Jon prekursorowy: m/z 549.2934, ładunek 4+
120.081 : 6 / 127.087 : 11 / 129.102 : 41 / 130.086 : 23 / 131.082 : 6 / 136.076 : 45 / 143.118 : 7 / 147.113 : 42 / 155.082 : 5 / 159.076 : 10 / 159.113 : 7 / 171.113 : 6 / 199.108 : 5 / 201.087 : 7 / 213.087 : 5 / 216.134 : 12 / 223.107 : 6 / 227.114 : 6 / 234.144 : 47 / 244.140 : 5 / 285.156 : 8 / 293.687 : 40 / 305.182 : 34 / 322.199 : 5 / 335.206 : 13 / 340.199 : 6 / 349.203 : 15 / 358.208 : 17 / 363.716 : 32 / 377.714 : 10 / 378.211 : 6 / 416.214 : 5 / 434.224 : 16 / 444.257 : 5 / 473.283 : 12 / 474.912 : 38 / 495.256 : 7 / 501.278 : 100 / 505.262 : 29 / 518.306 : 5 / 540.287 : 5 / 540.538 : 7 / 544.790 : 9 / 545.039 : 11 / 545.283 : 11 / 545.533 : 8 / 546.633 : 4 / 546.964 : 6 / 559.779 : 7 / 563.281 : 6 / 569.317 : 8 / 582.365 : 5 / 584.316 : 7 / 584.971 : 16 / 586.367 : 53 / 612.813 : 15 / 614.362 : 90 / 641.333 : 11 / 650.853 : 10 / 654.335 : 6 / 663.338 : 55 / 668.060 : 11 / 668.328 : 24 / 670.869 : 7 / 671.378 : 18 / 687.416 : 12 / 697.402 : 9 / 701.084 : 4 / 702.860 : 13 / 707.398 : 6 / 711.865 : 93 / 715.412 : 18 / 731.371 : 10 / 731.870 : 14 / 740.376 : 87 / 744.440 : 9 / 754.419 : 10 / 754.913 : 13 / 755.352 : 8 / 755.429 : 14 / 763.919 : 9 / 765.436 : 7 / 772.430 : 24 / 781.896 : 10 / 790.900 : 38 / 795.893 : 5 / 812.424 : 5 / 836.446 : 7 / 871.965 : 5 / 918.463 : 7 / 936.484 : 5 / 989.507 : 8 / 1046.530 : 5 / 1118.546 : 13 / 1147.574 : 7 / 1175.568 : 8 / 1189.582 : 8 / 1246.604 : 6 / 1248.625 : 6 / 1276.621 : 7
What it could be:
- SRLSGLTGPTVRDVSYAEASK: very high
Mods: none | Theoretical neutral mass: 2193.1390 Da | Precursor mass error: +2.5 ppm | Share of listed intensity explained: 76% | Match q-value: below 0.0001 | Neutral mass: 2193.144 Da | Residues whose order the peaks leave open: S1-R2, L3-S4, R12-D13
Peak labels:
* 501.278 = b5
* 711.865 = y13^2
* 614.362 = b6
* 740.376 = y14^2
* 663.338 = y12^2
* 586.367 = a6
* 234.144 = y2
* 136.076 = immonium Y
* 147.113 = y1
* 129.102 = y1-H2O
* 474.912 = y13^3
* 790.900 = y15^2
* 305.182 = y3
* 505.262 = y5
* 772.430 = b8
* 668.328 = y6
* 130.086 = y1-NH3
* 715.412 = b7
* 358.208 = b7^2
* 434.224 = y4
* 612.813 = y11^2
* 349.203 = b7-H2O^2
* 731.870 = y14-H2O^2 iso1
* 702.860 = y13-H2O^2
* 754.913 = b15-H2O^2
* 687.416 = a7
* 473.283 = a5
* 216.134 = y2-H2O
* 127.087 = GP-CO internal
* 545.039 = precursor-NH3^4
* 731.371 = y14-H2O^2
* 159.076 = TG internal
* 377.714 = b8-H2O^2
* 781.896 = y15-H2O^2
* 754.419 = b8-H2O
* 763.919 = b15^2
* 697.402 = b7-H2O
* 544.790 = precursor-H2O^4
* 744.440 = a8
* 755.352 = y7
* 143.118 = GL-CO internal
* 201.087 = AE internal
* 670.869 = b13^2
* 836.446 = b16-H2O^2
* 171.113 = GL internal
* 340.199 = b3-NH3
* 654.335 = b19^3
* 131.082 = TG-CO internal
* 227.114 = b2-NH3
* 563.281 = y10^2
* 416.214 = y4-H2O
* 199.108 = PT internal
* 444.257 = b4
* 155.082 = GP internal
* 936.484 = b18-H2O^2
* 871.965 = b17-H2O^2
* 244.140 = b2

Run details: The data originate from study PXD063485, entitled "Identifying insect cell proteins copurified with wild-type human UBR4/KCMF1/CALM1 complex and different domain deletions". Species of origin: Trichoplusia ni. Sample details: strain: High Five cells; material: purified recombinant human UBR4/KCMF1/CALM1 complex with copurified insect proteins; extract: HisTrap affinity and size-exclusion purification. Cleaved with trypsin. The peptide ions were fragmented by HCD; the mass spectrometer was Orbitrap Exploris 480.